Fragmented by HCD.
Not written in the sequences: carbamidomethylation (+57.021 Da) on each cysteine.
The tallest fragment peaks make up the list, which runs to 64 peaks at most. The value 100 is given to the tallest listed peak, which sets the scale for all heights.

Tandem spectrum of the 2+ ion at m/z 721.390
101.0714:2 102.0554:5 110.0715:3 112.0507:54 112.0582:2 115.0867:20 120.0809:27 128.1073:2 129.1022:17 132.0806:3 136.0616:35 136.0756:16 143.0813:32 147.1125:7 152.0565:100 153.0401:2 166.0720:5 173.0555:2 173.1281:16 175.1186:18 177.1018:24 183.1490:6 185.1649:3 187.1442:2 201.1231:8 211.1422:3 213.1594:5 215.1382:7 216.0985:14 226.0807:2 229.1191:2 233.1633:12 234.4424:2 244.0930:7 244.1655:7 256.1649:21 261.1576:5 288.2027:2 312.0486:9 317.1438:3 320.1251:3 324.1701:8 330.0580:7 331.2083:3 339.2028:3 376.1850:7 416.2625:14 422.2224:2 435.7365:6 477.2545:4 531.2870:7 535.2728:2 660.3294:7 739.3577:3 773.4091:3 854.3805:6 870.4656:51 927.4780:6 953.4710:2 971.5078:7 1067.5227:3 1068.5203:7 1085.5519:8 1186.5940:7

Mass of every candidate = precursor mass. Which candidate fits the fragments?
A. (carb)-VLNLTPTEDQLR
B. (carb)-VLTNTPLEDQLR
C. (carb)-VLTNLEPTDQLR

Option B, (carb)-VLTNTPLEDQLR.

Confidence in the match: 0.90
Ions assigned: y1 at 175.1186, y2 at 288.2027, y3 at 416.2625, y4 at 531.2870, y5 at 660.3294, y6 at 773.4091, y7 at 870.4656, y7^2 at 435.7365, y8 at 971.5078, y9 at 1085.5519, y10 at 1186.5940, b1 at 143.0813, b2 at 256.1649, y8-18^2 at 477.2545, y9-17 at 1068.5203, b3-18 at 339.2028, a1 at 115.0867, int(TNT) at 317.1438, immonium Q at 101.0714, immonium E at 102.0554